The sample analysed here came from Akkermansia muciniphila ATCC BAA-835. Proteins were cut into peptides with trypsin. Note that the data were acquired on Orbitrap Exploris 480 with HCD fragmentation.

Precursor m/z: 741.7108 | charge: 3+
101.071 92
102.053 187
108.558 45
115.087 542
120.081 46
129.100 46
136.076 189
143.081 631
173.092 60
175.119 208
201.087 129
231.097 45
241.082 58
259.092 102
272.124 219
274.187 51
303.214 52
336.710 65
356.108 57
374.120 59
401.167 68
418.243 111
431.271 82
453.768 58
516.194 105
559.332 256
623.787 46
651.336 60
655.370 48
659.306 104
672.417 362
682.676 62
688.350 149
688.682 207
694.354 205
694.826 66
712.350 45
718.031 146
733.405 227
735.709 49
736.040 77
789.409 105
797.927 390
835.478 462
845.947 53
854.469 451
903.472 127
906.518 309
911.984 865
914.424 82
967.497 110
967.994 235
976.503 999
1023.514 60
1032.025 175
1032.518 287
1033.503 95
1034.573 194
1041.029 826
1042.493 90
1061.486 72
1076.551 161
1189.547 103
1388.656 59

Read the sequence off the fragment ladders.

Taking the precursor at m/z 741.7108 with its charge of 3+, we get a neutral mass of 2222.111 Da.

From a start of water plus a proton (19.018), the y ions read from the C-terminal end:
y1 175.119: +156.101 = R
y2 303.214: +128.095 = K
y3 431.271: +128.057 = Q
y4 559.332: +128.061 = Q
y5 672.417: +113.085 = L/I
y6 835.478: +163.061 = Y
y7 906.518: +71.040 = A
y8 1034.573: +128.055 = Q
Whole peptide (MH+) minus the last y ion: 1188.54 = a stretch that the mass alone does not identify

The b series goes from the N-terminus, and its starting value is a proton (1.007):
b2 143.081: +142.074 = a mass that would fit A + A
b3 272.124: +129.043 = E
b4 401.167: +129.043 = E
b5 516.194: +115.027 = D
b? 914.424: +398.230 = a stretch that the mass alone does not identify
b? 1061.486: +147.062 = F
b? 1189.547: +128.061 = Q
b? 1388.656: +199.109 = maybe A + Q; order not shown

So far the sequence reads (142.074 Da)EED(398.230 Da)FQQAYLQQKR, with masses in place of the unread parts. L is written for L/I.

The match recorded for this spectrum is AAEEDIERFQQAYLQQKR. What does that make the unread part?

Gap 142.074 -> AA (142.074)
Gap 398.230 -> IER (398.228)
The whole peptide comes to 2222.108 Da, against 2222.111 measured.

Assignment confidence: confident, 99%
Assignments: 101.07 immonium Q, 102.05 immonium E, 115.09 a2, 120.08 immonium F, 136.08 immonium Y, 143.08 b2, 173.09 internal AE-CO, 175.12 y1, 201.09 internal AE, 231.10 internal EE-CO, 241.08 internal EE-H2O, 259.09 internal EE, 272.12 b3, 303.21 y2, 336.71 y5++, 356.11 internal EED-H2O, 374.12 internal EED, 401.17 b4, 418.24 y6++, 431.27 y3, 516.19 b5, 559.33 y4, 651.34 y15+++, 659.31 b11++, 672.42 y5, 694.35 y16+++, 694.83 b12++, 718.03 y17+++, 733.41 y11++, 735.71 precursor-H2O+++, 736.04 precursor-NH3+++, 789.41 y12-NH3++, 797.93 y12++, 835.48 y6, 845.95 y13-NH3++, 854.47 y13++, 903.47 y14-NH3++, 906.52 y7, 911.98 y14++, 914.42 b8, 967.50 y15-H2O++, 967.99 y15-NH3++, 976.50 y15++, 1032.03 y16-H2O++, 1032.52 y16-NH3++, 1034.57 y8, 1041.03 y16++, 1061.49 b9, 1076.55 y17++, 1189.55 b10, 1388.66 b12